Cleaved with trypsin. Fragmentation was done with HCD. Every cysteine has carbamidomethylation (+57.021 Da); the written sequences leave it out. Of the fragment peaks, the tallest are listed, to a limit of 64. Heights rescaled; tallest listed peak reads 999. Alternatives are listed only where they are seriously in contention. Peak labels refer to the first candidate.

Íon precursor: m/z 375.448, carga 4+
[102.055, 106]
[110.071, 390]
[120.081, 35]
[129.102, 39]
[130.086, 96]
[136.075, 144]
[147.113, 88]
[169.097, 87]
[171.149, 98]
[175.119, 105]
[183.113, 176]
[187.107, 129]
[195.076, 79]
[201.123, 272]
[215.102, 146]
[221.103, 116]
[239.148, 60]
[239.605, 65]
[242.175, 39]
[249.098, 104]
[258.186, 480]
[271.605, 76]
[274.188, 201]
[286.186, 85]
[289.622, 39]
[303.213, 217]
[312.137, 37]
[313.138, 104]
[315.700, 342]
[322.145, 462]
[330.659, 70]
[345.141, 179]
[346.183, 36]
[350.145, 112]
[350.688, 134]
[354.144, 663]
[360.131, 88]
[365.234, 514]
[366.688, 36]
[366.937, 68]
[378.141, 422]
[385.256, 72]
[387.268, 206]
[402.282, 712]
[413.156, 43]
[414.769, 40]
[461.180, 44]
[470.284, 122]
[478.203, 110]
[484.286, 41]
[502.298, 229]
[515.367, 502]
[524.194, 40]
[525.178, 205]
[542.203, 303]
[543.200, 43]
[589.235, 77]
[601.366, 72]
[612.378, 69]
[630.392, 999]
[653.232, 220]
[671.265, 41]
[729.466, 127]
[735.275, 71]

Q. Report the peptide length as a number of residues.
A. Its length is 12 residues.

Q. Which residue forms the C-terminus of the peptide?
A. K, lysine.

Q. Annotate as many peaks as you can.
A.
630.392 y5+
402.282 y3+
365.234 y6++
515.367 y4+
258.186 y4++
378.141 b3-H2O+
110.071 imm H
315.700 y5++
542.203 int. EHM(ox)Q
653.232 b5-H2O+
303.213 y2+
525.178 b4-H2O+
215.102 int. VD
187.107 int. VD-CO
729.466 y6+
470.284 y8-NH3++
102.055 a1+
130.086 y1-NH3+
147.113 y1+
286.186 y2-NH3+
385.256 y3-NH3+
612.378 y5-H2O+
484.286 int. DLVR
414.769 y7++
129.102 y1-H2O+

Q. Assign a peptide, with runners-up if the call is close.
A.
1) EEHM(ox)QVVDLVRK [near certain, 99%]